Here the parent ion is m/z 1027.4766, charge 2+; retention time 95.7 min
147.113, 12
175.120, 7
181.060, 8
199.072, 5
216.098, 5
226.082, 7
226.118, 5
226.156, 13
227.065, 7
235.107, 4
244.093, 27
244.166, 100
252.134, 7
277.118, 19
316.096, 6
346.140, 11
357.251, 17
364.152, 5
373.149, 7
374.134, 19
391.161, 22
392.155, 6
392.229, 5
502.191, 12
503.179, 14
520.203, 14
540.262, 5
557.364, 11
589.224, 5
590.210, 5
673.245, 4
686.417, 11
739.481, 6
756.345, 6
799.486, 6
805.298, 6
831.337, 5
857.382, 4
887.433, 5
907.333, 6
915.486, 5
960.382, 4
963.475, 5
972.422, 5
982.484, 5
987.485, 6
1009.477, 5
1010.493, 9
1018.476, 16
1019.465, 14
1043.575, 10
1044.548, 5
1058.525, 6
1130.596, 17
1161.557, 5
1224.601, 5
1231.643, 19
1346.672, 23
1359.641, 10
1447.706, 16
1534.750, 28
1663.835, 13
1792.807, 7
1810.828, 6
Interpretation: QDFESTDTSEDIESLIPK [0.99]
Monoisotopic mass: 2052.9375 Da; Intensity explained: 70%; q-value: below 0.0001; Organism: Mus musculus
Fragment assignments:
147.113 → y1
244.166 → y2
357.251 → y3
557.364 → y5
686.417 → y6
799.486 → y7
1043.575 → y9
1130.596 → y10
1231.643 → y11
1346.672 → y12
1447.706 → y13
1534.750 → y14
244.093 → b2
391.161 → b3
520.203 → b4
226.156 → y2-H2O
226.082 → b2-H2O
227.065 → b2-NH3
373.149 → b3-H2O
374.134 → b3-NH3
502.191 → b4-H2O
503.179 → b4-NH3
589.224 → b5-H2O
590.210 → b5-NH3
805.298 → b7-H2O
907.333 → b8-NH3
216.098 → a2
1018.476 → parent-H2O 2+
277.118 → internal FE
346.140 → internal FES-H2O
364.152 → internal FES

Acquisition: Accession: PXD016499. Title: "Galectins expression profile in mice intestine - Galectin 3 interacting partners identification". The biological material was derived from Mus musculus. The study asks whether glycolipid- and galectin-driven (GL-Lect) endocytosis operates in mouse intestinal enterocytes. Galectins in jejunum enterocyte lysates were enriched with lactose beads and identified by MS. His-tagged galectin-3 bound to jejunum (versus PBS alone) was pulled down with Ni-NTA to identify its binding partners. Experimental condition: strain: C57BL/6; material: jejunum enterocytes. The peptides result from digestion with trypsin. How were the ions fragmented? By HCD.